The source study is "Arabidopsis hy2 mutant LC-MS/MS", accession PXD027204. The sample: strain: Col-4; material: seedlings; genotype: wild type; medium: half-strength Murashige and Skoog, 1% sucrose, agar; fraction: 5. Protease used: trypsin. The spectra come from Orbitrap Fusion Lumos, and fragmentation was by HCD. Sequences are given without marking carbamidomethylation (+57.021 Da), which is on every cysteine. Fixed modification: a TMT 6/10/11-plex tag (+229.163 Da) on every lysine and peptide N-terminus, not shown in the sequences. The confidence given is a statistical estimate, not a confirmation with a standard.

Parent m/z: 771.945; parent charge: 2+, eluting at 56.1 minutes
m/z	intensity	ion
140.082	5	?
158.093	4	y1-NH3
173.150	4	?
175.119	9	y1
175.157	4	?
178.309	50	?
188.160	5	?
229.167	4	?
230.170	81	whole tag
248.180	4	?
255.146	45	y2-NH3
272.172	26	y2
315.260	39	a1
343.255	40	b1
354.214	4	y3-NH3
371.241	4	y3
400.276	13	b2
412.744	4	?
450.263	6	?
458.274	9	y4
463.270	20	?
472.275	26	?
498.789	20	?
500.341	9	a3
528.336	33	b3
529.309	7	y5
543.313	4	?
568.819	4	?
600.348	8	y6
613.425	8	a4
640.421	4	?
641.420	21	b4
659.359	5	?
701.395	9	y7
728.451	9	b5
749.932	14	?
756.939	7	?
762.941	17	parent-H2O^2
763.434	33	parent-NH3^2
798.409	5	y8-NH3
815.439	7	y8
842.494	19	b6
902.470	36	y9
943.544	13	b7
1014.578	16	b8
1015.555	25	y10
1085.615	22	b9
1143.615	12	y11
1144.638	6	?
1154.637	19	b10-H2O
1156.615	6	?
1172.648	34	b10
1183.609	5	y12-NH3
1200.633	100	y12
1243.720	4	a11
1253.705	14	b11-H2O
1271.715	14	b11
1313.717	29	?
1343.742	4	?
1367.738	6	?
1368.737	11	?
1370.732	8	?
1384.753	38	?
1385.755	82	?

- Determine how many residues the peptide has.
  The peptide is 13 residues long.

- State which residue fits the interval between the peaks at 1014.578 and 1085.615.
  A gap of 71.037 fits alanine (A), residue mass 71.037.

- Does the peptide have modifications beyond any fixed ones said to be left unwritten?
  No.

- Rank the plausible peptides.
  #1 IGQLSNTAASVPR: 0.99